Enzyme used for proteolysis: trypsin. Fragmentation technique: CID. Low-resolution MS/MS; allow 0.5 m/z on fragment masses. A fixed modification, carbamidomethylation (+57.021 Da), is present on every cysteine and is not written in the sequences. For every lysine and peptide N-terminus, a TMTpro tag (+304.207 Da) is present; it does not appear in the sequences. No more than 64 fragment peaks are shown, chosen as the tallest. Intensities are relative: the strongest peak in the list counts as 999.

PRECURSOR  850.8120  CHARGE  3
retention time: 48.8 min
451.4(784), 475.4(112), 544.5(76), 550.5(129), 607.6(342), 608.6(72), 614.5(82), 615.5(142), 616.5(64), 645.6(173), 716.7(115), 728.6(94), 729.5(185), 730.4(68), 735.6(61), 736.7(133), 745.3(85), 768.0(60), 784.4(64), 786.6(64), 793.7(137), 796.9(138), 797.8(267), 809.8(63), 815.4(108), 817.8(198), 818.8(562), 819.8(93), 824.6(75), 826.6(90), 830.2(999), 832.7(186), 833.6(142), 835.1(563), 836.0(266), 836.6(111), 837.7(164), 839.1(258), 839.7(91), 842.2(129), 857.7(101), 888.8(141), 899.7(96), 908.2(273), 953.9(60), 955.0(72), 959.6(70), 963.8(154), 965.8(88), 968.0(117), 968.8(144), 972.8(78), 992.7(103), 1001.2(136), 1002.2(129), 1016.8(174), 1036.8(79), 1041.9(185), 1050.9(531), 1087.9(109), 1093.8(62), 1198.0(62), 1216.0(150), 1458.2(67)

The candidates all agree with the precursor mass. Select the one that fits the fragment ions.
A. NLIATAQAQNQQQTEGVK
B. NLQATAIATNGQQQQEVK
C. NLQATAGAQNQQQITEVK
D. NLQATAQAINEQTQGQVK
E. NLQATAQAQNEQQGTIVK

NLIATAQAQNQQQTEGVK, candidate A. b and y ions matched to peaks: 17 for A, 7 for B, 4 for C, 6 for D and 5 for E.

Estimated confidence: secure
Matched peaks: 451.4 -> y1 | 1050.9 -> b17++ | 607.6 -> y3 | 908.2 -> b14++ | 817.8 -> b5 | 1041.9 -> b17-H2O++ | 729.5 -> b11++ | 1016.8 -> b7 | 645.6 -> b3 | 837.7 -> y5 | 963.8 -> b15-H2O++ | 1216.0 -> b9 | 888.8 -> b6 | 793.7 -> b12++ | 1001.2 -> b16++ or y16-H2O++ | 736.7 -> y4 | 550.5 -> y2 | 716.7 -> b4 | 1087.9 -> b8 | 857.7 -> b13++ | 965.8 -> y6 | 972.8 -> b15++ | 544.5 -> b8++ | 1458.2 -> b11 | 1093.8 -> y7 | 953.9 -> y15++ | 768.0 -> y11++